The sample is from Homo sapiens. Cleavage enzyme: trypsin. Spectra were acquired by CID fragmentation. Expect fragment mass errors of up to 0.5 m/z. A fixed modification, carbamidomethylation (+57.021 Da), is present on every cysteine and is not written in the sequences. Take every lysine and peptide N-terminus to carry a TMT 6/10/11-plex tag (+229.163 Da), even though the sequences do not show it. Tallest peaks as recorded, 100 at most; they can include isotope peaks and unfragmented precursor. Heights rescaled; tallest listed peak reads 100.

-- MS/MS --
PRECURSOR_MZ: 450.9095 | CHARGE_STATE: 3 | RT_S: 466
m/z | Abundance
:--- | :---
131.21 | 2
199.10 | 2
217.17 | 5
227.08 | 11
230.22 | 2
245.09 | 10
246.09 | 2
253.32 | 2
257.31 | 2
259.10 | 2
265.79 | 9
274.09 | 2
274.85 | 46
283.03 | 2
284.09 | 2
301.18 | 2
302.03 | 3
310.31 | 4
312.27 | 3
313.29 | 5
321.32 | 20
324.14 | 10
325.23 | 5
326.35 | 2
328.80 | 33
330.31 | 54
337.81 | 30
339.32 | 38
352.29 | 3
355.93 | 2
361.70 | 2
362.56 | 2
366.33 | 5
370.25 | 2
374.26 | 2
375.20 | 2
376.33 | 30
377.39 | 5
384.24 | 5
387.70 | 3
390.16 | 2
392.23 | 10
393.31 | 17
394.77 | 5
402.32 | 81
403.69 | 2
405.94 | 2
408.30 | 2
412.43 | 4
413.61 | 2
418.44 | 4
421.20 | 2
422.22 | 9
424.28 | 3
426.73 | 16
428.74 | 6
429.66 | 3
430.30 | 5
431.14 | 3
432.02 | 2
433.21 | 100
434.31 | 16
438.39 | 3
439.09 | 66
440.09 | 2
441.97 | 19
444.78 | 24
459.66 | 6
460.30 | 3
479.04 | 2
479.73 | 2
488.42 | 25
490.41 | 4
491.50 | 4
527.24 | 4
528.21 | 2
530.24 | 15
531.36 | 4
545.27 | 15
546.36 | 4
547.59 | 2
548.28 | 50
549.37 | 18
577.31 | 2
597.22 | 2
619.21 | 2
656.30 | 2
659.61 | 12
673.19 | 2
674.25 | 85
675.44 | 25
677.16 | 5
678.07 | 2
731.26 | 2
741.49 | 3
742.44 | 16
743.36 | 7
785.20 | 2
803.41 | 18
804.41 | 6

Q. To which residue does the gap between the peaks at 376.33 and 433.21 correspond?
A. The gap amounts to 56.88; the matching residue is glycine (G) at residue mass 57.02.

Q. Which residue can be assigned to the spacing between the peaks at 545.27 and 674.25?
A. The gap comes to 128.98. The residue that fits is glutamate (E), residue mass 129.04.

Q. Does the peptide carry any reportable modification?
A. None to report.

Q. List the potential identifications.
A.
* VDTEEDGK (prob. 0.99)

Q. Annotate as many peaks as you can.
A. [(274.85, "y3++"), (328.80, "b4-H2O++"), (337.81, "b4++"), (339.32, "y4++"), (376.33, "y1+"), (377.39, "y1+ iso1"), (393.31, "b5-H2O++"), (402.32, "b5++"), (403.69, "y5++"), (433.21, "y2+"), (434.31, "y2+ iso1"), (488.42, "b7++"), (530.24, "y3-H2O+"), (531.36, "y3-H2O+ iso1"), (545.27, "b3+"), (546.36, "b3+ iso1"), (548.28, "y3+"), (549.37, "y3+ iso1"), (674.25, "b4+"), (675.44, "b4+ iso1"), (803.41, "b5+"), (804.41, "b5+ iso1")]

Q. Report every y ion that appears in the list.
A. y1, y2, y3, y4 and y5.